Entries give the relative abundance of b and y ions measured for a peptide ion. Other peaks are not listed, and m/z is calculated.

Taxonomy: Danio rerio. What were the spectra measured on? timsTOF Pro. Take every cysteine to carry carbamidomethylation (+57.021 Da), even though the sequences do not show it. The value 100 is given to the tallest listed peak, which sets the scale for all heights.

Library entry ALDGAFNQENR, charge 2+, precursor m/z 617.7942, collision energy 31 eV
289.162 12 y2
300.155 19 b3
357.177 20 b4
418.204 36 y3
428.214 19 b5
546.263 26 y4
575.282 15 b6
660.306 100 y5
689.325 9 b7
807.374 85 y6
878.411 20 y7
935.433 32 y8
946.427 8 b9
1050.460 27 y9
1060.469 8 b10

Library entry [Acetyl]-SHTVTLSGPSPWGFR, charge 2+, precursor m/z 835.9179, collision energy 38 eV
267.109 51 b2
322.187 31 y2
368.156 100 b3
379.209 35 y3
467.225 29 b4
568.273 31 b5
662.341 22 y5
681.357 52 b6
749.373 6 y6
768.389 14 b7
825.410 18 b8
846.426 35 y7
903.447 22 y8
922.463 10 b9
990.479 38 y9
1103.563 7 y10
1204.611 22 y11
1292.627 7 b12
1303.679 7 y12
1404.727 7 y13

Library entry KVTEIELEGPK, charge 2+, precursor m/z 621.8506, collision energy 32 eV
228.171 52 b2
244.166 44 y2
301.187 65 y3
329.218 52 b3
430.230 59 y4
458.261 32 b4
543.314 100 y5
571.345 63 b5
672.356 21 y6
700.388 75 b6
785.440 54 y7
914.483 94 y8
942.514 14 b8
999.536 14 b9
1015.531 63 y9
1096.589 14 b10
1114.599 14 y10

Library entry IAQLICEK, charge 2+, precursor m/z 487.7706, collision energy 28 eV
313.187 57 b3
426.271 36 b4
436.186 73 y3
549.270 100 y4
662.354 30 y5
699.386 19 b6
790.413 23 y6
828.428 24 b7
861.450 32 y7

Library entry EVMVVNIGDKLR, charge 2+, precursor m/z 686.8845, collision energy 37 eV
229.118 62 b2
360.159 31 b3
416.298 47 y3
459.227 52 b4
531.325 21 y4
558.296 35 b5
588.346 73 y5
672.339 30 b6
701.430 24 y6
785.423 62 b7
815.473 53 y7
914.542 100 y8
1013.610 42 y9
1144.651 26 y10
1198.650 19 b11

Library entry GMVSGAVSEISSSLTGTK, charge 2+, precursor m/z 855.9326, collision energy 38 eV
248.160 45 y2
288.138 43 b3
305.182 60 y3
375.170 45 b4
406.230 64 y4
432.191 55 b5
503.228 42 b6
519.314 52 y5
602.297 100 b7
606.346 40 y6
689.329 53 b8
693.378 65 y7
780.410 44 y8
818.371 9 b9
893.494 48 y9
931.455 10 b10
1018.487 19 b11
1022.536 43 y10
1109.568 28 y11
1192.551 20 b13
1208.637 19 y12
1279.674 25 y13
1336.695 29 y14

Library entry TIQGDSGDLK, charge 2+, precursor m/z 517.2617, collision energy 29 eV
215.139 14 b2
260.197 26 y2
400.219 22 b4
432.245 17 y4
519.277 6 y5
602.278 17 b6
634.304 19 y6
659.299 10 b7
691.326 100 y7
819.384 49 y8
932.468 23 y9

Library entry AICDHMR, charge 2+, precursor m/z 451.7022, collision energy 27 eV
306.159 11 y2
443.218 40 y3
460.186 5 b4
558.245 21 y4
597.245 5 b5
718.276 100 y5
831.360 1 y6

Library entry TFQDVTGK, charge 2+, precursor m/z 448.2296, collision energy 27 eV
249.123 74 b2
305.182 79 y3
404.250 98 y4
519.277 64 y5
647.336 77 y6
794.404 100 y7

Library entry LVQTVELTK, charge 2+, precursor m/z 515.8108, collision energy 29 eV
341.218 50 b3
361.245 85 y3
490.287 68 y4
589.356 56 y5
670.377 56 b6
690.403 83 y6
783.461 47 b7
818.462 100 y7
917.530 24 y8

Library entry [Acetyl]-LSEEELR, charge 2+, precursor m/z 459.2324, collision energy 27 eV
288.203 13 y2
372.177 5 b3
417.246 12 y3
501.219 11 b4
546.288 46 y4
630.262 9 b5
675.331 100 y5
743.346 2 b6

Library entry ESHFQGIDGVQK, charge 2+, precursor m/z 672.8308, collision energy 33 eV
275.171 7 y2
354.141 64 b3
374.240 29 y3
431.261 100 y4
501.209 46 b4
546.288 24 y5
629.268 17 b5
659.372 16 y6
686.289 38 b6
716.394 36 y7
799.373 18 b7
844.452 13 y8
914.400 24 b8
971.422 25 b9
991.521 29 y9
1070.490 6 b10
1128.580 22 y10